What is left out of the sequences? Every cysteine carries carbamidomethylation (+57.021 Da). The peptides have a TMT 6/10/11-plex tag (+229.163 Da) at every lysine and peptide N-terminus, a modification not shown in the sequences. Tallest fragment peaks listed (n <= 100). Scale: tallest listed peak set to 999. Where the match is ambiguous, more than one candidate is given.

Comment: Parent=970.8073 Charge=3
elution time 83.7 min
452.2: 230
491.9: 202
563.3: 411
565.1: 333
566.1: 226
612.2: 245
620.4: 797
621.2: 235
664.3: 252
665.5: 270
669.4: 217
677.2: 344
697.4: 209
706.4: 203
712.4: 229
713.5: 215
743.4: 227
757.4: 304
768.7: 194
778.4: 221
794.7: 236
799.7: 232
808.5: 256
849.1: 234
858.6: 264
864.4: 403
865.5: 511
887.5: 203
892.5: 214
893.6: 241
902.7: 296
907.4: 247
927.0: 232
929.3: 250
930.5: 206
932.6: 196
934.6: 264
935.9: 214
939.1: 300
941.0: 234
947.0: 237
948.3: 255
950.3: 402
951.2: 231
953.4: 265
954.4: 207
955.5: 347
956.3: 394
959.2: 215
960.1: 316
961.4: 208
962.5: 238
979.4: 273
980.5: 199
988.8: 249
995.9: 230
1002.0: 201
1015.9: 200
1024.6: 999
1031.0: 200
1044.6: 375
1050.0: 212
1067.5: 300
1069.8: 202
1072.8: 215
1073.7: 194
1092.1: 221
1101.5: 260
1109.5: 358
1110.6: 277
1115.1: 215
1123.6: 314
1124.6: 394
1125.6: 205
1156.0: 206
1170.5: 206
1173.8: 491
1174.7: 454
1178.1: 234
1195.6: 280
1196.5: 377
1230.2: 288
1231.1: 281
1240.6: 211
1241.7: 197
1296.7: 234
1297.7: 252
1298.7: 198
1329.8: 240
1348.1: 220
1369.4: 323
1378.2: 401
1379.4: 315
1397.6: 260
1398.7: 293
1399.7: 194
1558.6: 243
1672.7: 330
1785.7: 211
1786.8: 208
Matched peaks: [(452.2, "y_3"), (563.3, "b_8++"), (565.1, "y_4"), (612.2, "b_3"), (620.4, "b_9++"), (664.3, "y_5"), (677.2, "b_10++"), (757.4, "b_11++"), (858.6, "b_13++"), (864.4, "y_7"), (962.5, "y_8-NH3"), (979.4, "y_8"), (980.5, "y_8 13C"), (1067.5, "b_17++"), (1173.8, "b_19++"), (1195.6, "y_10"), (1230.2, "b_20++"), (1296.7, "y_11"), (1397.6, "y_12"), (1785.7, "y_15"), (1786.8, "y_15 13C")]
Likeliest peptide: ERPTPSLN(+0.98)NNCTTSEDSLVLYNR, fair; or ER(+0.98)PTPSLNNNCTTSEDSLVLYNR, speculative; or ERPTPSLNN(+0.98)NCTTSEDSLVLYNR, speculative
Too few site-determining ions to place the modification firmly.
Protein match: Bifunctional glutamate/proline--tRNA ligase (EPRS1, P07814)
Organism: Homo sapiens
Measured neutral mass: 2909.400 Da

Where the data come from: Sample from Homo sapiens. Proteins were digested with trypsin. Mass spectrometer Orbitrap Fusion, fragmentation CID. Fragment tolerance: 0.5 m/z.